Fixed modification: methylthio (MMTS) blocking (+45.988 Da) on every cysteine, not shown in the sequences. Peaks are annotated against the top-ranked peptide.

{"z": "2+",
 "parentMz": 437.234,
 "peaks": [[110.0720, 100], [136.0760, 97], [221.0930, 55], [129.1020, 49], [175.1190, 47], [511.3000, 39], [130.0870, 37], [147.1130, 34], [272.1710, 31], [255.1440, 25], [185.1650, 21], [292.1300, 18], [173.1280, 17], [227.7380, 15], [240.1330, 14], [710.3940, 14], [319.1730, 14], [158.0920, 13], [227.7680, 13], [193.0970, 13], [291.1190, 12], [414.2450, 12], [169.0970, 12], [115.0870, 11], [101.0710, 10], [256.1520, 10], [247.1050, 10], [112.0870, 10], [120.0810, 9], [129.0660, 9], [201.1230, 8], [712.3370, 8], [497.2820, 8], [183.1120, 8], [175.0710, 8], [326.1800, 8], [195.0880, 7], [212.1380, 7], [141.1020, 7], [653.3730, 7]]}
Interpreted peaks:
175.1190: y1
272.1710: y2
414.2450: y4
511.3000: y5
256.1520: y5++
653.3730: y7
710.3940: y8
221.0930: b2
292.1300: b3
158.0920: y1-NH3
255.1440: y2-NH3
326.1800: y3-NH3
193.0970: a2
101.0710: internal-GA-CO
129.0660: internal-GA
141.1020: internal-AP-CO
169.0970: internal-AP
240.1330: internal-AAP
112.0870: imm(R-NH3)
136.0760: imm(Y)
Ranked matches:
1) YGAAPAAPR, probability 99%
PTMs: none
Elemental formula: C39H60N12O11
Theoretical neutral mass: 872.4505 Da
Matched intensity: 53%
Precursor neutral mass: 872.453 Da

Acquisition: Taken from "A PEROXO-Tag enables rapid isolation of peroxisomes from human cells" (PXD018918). The analysed material came from Homo sapiens. Sample details: strain: HEK293T; material: whole-cell lysate; extract: none (whole-cell digest); pool: Control-PEROXO and HA-PEROXO cells combined, high pH fractionated. The digesting enzyme was trypsin. Recorded on Q Exactive HF-X.